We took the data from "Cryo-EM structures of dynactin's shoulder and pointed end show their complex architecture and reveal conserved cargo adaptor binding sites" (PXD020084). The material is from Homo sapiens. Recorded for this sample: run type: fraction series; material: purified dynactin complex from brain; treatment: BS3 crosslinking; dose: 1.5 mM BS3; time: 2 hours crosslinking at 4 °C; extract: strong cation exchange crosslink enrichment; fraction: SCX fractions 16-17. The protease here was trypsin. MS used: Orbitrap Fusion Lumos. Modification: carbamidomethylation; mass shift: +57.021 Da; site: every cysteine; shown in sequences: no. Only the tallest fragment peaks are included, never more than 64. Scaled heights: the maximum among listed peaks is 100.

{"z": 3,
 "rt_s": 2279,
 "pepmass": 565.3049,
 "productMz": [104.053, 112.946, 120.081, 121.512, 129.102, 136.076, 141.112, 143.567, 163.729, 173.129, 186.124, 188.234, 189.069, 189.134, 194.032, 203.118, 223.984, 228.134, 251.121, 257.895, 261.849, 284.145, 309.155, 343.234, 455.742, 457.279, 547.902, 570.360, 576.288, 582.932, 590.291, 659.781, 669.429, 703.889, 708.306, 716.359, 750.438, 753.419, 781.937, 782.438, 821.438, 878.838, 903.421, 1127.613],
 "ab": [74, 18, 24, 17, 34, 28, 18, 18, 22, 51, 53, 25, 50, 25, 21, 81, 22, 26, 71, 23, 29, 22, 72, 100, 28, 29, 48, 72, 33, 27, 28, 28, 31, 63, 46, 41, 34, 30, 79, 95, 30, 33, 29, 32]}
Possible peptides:
* MGVGKLEM(+15.99)YVLNPVK	0.99
Modifications: oxidation on M8; Elemental formula: C76H128N18O21S2; Precursor error: -0.8 ppm; Explained intensity: 41%; Bonds covered: 7 of 14; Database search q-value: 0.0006; Species: Homo sapiens; Order taken from the database: G4-Y9, P13-K15
Fragment assignments: y3 343.234, y4 457.279, y5 570.360, y6 669.429, y12^2 703.889, y13^2 753.419, y14^2 781.937, b2 189.069, y1-H2O 129.102, b13-NH3^2 716.359, immonium M 104.053, immonium Y 136.076, y14^2 iso1 782.438